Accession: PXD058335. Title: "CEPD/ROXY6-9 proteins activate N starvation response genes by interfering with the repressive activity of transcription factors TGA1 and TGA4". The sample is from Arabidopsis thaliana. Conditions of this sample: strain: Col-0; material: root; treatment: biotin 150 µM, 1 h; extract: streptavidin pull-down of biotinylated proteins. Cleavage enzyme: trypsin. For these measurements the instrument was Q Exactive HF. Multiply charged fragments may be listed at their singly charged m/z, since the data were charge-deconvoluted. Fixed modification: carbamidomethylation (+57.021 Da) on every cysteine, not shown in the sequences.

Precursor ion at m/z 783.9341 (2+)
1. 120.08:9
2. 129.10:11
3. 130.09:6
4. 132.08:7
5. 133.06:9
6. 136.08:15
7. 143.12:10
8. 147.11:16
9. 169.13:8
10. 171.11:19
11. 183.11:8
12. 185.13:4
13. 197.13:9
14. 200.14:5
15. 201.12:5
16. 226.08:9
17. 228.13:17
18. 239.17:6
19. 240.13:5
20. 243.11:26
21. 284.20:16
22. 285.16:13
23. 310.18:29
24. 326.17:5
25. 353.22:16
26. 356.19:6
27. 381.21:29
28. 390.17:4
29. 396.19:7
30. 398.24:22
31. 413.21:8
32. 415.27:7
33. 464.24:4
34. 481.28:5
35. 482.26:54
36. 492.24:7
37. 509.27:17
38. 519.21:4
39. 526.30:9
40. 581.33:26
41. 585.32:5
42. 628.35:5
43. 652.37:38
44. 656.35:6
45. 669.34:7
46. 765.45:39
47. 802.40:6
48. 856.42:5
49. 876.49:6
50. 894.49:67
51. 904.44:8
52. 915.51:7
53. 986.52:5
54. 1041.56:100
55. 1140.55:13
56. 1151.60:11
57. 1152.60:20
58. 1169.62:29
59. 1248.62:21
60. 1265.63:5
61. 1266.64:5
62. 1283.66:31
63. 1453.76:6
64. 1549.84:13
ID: LGLNQFELAVTAYK (prob. 90%)
Chemical formula: C73H115N17O21; Calculated monoisotopic mass: 1565.8453 Da; Intensity explained: 80%; Bond coverage: 13 of 13; Residues whose order the peaks leave open: none
Annotated peaks: 120.08 -> imm(F); 129.10 -> y1-H2O; 130.09 -> y1-NH3; 136.08 -> imm(Y); 143.12 -> a2; 147.11 -> y1; 171.11 -> b2; 183.11 -> internal VT-H2O; 185.13 -> internal LA; 200.14 -> internal LN-CO; 201.12 -> internal VT; 228.13 -> internal LN; 243.11 -> internal NQ; 284.20 -> b3; 285.16 -> internal GLN; 310.18 -> y2; 356.19 -> internal LNQ; 381.21 -> y3; 398.24 -> b4; 464.24 -> y4-H2O; 482.26 -> y4; 509.27 -> b5-NH3; 526.30 -> b5; 581.33 -> y5; 585.32 -> y10^2+; 652.37 -> y6; 656.35 -> b6-NH3; 765.45 -> y7; 802.40 -> b7; 876.49 -> y8-H2O; 894.49 -> y8; 915.51 -> b8; 986.52 -> b9; 1041.56 -> y9; 1151.60 -> y10-H2O; 1152.60 -> y10-NH3; 1169.62 -> y10; 1265.63 -> y11-H2O; 1266.64 -> y11-NH3; 1283.66 -> y11; 1453.76 -> y13